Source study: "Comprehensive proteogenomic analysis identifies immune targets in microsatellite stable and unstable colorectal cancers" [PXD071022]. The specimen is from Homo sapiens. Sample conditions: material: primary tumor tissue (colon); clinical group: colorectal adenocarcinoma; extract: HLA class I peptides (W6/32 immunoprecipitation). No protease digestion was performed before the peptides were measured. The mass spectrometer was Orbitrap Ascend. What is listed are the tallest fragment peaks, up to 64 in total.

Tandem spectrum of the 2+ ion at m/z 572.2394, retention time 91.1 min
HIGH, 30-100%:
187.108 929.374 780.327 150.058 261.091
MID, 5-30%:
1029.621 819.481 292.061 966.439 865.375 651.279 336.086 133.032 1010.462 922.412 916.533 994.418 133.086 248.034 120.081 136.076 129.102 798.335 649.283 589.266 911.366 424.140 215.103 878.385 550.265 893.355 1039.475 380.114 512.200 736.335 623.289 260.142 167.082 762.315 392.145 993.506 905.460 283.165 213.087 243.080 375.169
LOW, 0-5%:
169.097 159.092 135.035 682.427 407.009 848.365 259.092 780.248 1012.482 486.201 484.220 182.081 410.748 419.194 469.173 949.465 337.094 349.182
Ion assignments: {"120.081": "immonium F", "150.058": "y1", "187.108": "a2", "215.103": "b2", "259.092": "internal EE", "260.142": "internal MK", "261.091": "y2-H2O", "375.169": "internal MKD", "392.145": "internal DFE", "589.266": "b5", "736.335": "b6", "780.327": "y6-H2O", "798.335": "y6", "865.375": "b7", "911.366": "y7-H2O", "929.374": "y7", "994.418": "b8"}
Top hit: DVMKDFEEM [0.99]
PTMs: none
Elemental formula: C48H74N10O18S2
Calculated mass: 1142.4624 Da
Error: +1.6 ppm
Intensity explained: 46%
Cleavages seen: 6 of 8
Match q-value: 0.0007
Protein: Cytochrome c oxidase subunit 6C (COX6C, P09669)
Location: 57-65